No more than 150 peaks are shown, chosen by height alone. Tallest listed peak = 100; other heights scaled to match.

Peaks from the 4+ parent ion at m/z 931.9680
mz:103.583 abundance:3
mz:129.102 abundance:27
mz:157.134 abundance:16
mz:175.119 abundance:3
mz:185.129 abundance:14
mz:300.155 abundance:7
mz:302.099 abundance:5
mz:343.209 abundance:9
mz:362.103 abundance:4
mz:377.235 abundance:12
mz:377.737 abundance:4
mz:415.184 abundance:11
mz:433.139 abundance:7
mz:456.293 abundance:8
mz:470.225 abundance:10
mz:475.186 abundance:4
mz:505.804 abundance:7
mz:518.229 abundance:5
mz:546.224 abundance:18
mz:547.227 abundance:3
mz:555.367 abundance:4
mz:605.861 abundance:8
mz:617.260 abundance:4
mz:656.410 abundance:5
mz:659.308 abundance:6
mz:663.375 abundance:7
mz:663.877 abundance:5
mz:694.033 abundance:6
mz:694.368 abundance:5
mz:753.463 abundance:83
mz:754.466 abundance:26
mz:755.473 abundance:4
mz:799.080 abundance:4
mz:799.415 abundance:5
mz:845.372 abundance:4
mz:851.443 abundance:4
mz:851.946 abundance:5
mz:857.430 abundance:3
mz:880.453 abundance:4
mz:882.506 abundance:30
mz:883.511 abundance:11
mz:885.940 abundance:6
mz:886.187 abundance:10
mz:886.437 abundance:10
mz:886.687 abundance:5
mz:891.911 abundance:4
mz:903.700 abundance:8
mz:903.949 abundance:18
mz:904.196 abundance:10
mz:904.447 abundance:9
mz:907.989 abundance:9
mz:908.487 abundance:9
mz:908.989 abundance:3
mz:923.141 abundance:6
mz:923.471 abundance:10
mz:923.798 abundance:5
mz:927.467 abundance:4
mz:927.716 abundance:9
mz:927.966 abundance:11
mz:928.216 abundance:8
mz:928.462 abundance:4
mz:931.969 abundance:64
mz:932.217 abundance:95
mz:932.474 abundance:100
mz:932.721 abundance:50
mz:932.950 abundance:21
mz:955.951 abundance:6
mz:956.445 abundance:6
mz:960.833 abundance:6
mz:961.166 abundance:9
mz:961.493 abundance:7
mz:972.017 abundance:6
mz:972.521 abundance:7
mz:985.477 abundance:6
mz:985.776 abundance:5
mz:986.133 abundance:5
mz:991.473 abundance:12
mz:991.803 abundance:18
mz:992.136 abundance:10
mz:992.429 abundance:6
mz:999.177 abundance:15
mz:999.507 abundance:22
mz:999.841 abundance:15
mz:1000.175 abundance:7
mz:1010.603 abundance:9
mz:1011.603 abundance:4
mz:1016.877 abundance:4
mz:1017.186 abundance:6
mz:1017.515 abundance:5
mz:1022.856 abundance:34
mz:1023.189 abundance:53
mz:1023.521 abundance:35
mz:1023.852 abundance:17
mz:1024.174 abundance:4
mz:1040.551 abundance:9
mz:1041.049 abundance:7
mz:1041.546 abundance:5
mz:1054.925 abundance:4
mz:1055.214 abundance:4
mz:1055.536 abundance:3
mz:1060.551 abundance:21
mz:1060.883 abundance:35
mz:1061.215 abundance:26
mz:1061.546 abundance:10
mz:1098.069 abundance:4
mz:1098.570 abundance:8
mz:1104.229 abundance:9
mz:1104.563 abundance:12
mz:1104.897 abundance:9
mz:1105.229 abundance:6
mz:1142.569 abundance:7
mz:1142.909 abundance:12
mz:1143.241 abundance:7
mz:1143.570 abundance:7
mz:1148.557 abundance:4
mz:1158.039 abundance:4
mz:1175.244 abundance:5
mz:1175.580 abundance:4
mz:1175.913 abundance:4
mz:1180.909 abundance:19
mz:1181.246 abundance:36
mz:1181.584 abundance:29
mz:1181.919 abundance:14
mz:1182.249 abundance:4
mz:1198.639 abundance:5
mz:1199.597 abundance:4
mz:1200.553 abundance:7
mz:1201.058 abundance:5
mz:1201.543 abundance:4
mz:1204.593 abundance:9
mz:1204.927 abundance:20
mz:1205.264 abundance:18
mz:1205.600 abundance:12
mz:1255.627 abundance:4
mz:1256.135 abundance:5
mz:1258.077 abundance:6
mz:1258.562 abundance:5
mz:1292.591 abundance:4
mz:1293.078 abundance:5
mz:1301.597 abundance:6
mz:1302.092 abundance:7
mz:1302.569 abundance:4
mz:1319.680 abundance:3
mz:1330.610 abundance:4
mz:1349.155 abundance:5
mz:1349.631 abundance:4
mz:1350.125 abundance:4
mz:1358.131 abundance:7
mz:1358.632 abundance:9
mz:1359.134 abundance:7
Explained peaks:
175.119	y1
343.209	y3
456.293	y4
555.367	y5
656.410	y6
753.463	y7
377.235	y7 2+
882.506	y8
1010.603	y9
505.804	y9 2+
605.861	y11 2+
663.375	y12 2+
851.443	y15 2+
907.989	y16 2+
972.017	y17 2+
1040.551	y18 2+
694.033	y18 3+
1098.069	y19 2+
799.080	y21 3+
1255.627	y22 2+
1319.680	y23 2+
923.141	y24 3+
960.833	y25 3+
999.177	y26 3+
1022.856	y27 3+
1060.551	y28 3+
1104.229	y29 3+
1142.569	y30 3+
1180.909	y31 3+
885.940	y31 4+
1204.593	y32 3+
903.700	y32 4+
185.129	b2
300.155	b3
415.184	b4
546.224	b5
659.308	b6
845.372	b8
1330.610	b12
891.911	b16 2+
955.951	b17 2+
1200.553	b21 2+
1258.077	b22 2+
1301.597	b23 2+
1358.131	b24 2+
991.473	b26 3+
1292.591	b23-H2O 2+
1349.631	b24-NH3 2+
157.134	a2
518.229	a5
927.467	parent-H2O 4+
927.716	parent-NH3 4+
931.969	parent 4+
302.099	int. ADD
362.103	int. DDM
433.139	int. ADDM
475.186	int. DDML
377.737	y7 2+ iso1
547.227	b5 iso1
663.877	y12 2+ iso1
694.368	y18 3+ iso1
754.466	y7 iso1
755.473	y7 iso2
799.415	y21 3+ iso1
851.946	y15 2+ iso1
883.511	y8 iso1
886.187	y31 4+ iso1
886.437	y31 4+ iso2
886.687	y31 4+ iso3
903.949	y32 4+ iso1
904.196	y32 4+ iso2
904.447	y32 4+ iso3
908.487	y16 2+ iso1
908.989	y16 2+ iso2
923.471	y24 3+ iso1
923.798	y24 3+ iso2
927.966	parent-NH3 4+ iso1
928.216	parent-NH3 4+ iso2
928.462	parent-NH3 4+ iso3
932.217	parent 4+ iso1
932.474	parent 4+ iso2
932.721	parent 4+ iso3
956.445	b17 2+ iso1
961.166	y25 3+ iso1
961.493	y25 3+ iso2
972.521	y17 2+ iso1
991.803	b26 3+ iso1
992.136	b26 3+ iso2
999.507	y26 3+ iso1
999.841	y26 3+ iso2
1000.175	y26 3+ iso3
1011.603	y9 iso1
1023.189	y27 3+ iso1
1023.521	y27 3+ iso2
1023.852	y27 3+ iso3
1041.049	y18 2+ iso1
1041.546	y18 2+ iso2
1060.883	y28 3+ iso1
1061.215	y28 3+ iso2
1061.546	y28 3+ iso3
1098.570	y19 2+ iso1
1104.563	y29 3+ iso1
1104.897	y29 3+ iso2
1105.229	y29 3+ iso3
1142.909	y30 3+ iso1
1143.241	y30 3+ iso2
1143.570	y30 3+ iso3
1181.246	y31 3+ iso1
1181.584	y31 3+ iso2
1181.919	y31 3+ iso3
1201.058	b21 2+ iso1
1204.927	y32 3+ iso1
1205.264	y32 3+ iso2
1205.600	y32 3+ iso3
1256.135	y22 2+ iso1
1302.092	b23 2+ iso1
1350.125	b24-NH3 2+ iso1
1358.632	b24 2+ iso1
1359.134	b24 2+ iso2
Call: IADDMLADIEKDTVDHQLNFDDSLKEPTVLPAR (prob. 0.99)
Molecular formula: C161H258N42O57S
Monoisotopic mass: 3723.8302 Da
Cleavages seen: 28 of 32
From protein: DNA gyrase subunit A (gyrA, F0RHG5)
Protein positions: 129-161
Neutral mass: 3723.843 Da

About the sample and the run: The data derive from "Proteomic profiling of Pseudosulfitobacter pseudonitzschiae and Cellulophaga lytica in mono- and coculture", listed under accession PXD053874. The study's record names Cellulophaga lytica and Pseudosulfitobacter pseudonitzschiae. Cells harvested from RMAR agar plates, lysed in SDS/DTT buffer by sonication, digested using protein aggregation capture on microparticles; nano-LC (nLC1000) Orbitrap Exploris 480 data-dependent MS/MS, label-free quantification with MaxQuant. Recorded for this sample: material: cells from agar colonies; medium: RMAR agar (1.2% agar). Digest: trypsin. Acquired on Orbitrap Exploris 480 with HCD.